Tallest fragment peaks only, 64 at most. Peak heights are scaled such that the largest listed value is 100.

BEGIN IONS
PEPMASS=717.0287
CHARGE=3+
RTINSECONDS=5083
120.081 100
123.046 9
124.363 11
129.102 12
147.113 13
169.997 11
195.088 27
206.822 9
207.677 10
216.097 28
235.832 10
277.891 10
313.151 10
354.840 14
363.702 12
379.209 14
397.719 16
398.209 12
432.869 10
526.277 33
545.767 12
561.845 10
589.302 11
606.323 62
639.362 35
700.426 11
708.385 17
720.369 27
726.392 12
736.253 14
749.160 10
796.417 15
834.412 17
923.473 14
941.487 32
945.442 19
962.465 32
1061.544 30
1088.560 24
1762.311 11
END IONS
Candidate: GHLAFLSSQFVQNNPNTFK, fairly high, 90%
Modified residues: none | Formula: C98H145N27O28 | Calculated monoisotopic mass: 2148.0752 Da | Explained intensity: 75% | Protein: Cleavage and polyadenylation specificity factor subunit 4 (LOC113497864, A0A7E5VYL7) | Residues: 273-291 | Order taken from the database: G1-H2, L3-A4, S8-Q9, P15-F18
Peak assignments:
- imm(F), 120.081
- y1-H2O, 129.102
- y1, 147.113
- b2, 195.088
- internal-SQ, 216.097
- internal-PNT, 313.151
- b7^2, 363.702
- b4, 379.209
- b8-H2O^2, 398.209
- b5, 526.277
- y5-NH3, 589.302
- y5, 606.323
- b6, 639.362
- b7-H2O, 708.385
- y6, 720.369
- b7, 726.392
- y7, 834.412
- b9-H2O, 923.473
- b9, 941.487
- y8-NH3, 945.442
- y8, 962.465
- y9, 1061.544
- b10, 1088.560

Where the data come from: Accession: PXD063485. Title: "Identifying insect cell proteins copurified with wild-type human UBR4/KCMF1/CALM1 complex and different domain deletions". This one is from Trichoplusia ni. Experimental condition: strain: High Five cells; material: purified recombinant human UBR4/KCMF1/CALM1 complex with copurified insect proteins; extract: HisTrap affinity and size-exclusion purification. Digestion protease: trypsin. MS instrument: Orbitrap Exploris 480 | fragmentation: HCD.